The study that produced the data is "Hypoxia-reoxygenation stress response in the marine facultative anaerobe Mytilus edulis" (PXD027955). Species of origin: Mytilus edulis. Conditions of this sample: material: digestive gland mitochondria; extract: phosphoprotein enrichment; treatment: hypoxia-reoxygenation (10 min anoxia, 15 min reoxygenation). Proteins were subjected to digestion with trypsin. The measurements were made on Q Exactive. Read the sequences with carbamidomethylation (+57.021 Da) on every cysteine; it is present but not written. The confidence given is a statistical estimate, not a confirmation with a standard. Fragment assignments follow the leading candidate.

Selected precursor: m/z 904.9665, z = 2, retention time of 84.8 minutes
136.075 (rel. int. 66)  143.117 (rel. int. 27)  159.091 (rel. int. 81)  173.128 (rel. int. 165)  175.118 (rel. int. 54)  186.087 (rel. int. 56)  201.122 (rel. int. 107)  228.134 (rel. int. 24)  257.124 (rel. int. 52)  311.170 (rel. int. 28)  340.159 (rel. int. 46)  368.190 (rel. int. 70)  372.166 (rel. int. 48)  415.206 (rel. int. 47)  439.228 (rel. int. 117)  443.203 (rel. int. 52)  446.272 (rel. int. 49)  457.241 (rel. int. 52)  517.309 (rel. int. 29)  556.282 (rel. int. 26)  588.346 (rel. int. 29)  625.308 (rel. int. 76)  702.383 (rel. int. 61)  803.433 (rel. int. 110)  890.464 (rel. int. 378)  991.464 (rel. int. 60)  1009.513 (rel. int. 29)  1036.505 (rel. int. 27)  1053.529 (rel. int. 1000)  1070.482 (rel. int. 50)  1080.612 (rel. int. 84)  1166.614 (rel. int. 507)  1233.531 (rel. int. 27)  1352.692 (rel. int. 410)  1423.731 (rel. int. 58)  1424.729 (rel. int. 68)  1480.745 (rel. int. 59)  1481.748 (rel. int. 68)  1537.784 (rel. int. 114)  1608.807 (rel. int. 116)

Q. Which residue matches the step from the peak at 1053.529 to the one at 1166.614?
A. The residue mass of leucine or isoleucine (L/I) is 113.084, which matches the gap of 113.085.

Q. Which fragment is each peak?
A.
y1 175.118
y4 446.272
y5 517.309
y6 588.346
y7 702.383
y8 803.433
y9 890.464
y10 1053.529
y11 1166.614
y12 1352.692
y13 1423.731
y14 1480.745
y15 1537.784
y16 1608.807
b2 201.122
b6 457.241
y10-NH3 1036.505
b4-H2O 311.170
b5-H2O 368.190
b6-H2O 439.228
b7-H2O 625.308
a2 173.128
int. NA 186.087
int. VAG 228.134
int. NAA 257.124
int. GGAW 372.166
imm Y 136.075
imm W 159.091
y13 isotope 1424.729
y14 isotope 1481.748

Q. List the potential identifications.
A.
- TVAGGAWIYSTNAAATVR: confident, 99%